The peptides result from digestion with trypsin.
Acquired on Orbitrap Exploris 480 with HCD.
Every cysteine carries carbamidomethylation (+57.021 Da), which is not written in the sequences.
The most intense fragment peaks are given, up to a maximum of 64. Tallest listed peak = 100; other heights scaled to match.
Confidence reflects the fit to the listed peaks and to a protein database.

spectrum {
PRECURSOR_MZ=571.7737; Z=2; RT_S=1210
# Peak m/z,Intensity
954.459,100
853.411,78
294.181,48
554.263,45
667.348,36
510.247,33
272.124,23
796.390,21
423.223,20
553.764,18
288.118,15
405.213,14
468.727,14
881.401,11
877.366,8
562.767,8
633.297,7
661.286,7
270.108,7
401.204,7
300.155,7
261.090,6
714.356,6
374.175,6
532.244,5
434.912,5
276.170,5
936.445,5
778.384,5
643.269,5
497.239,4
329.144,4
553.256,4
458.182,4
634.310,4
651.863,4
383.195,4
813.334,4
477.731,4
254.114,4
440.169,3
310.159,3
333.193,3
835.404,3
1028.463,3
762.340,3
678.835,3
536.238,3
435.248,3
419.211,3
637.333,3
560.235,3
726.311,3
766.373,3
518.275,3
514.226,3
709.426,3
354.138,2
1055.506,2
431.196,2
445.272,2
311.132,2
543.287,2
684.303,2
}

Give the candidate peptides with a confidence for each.
- STTGELMEFK 0.99

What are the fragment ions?
261.090 ME internal, 270.108 TGE-H2O internal, 272.124 b3-H2O+, 276.170 y2-H2O+, 288.118 TGE internal, 294.181 y2+, 300.155 GEL internal, 329.144 b4-H2O+, 374.175 ELM internal, 401.204 TGEL internal, 405.213 y3-H2O+, 423.223 y3+, 431.196 GELM internal, 468.727 y8-H2O++, 477.731 y8++, 554.263 y4+, 562.767 precursor-H2O++, 667.348 y5+, 778.384 y6-H2O+, 796.390 y6+, 835.404 y7-H2O+, 853.411 y7+, 936.445 y8-H2O+, 954.459 y8+, 1055.506 y9+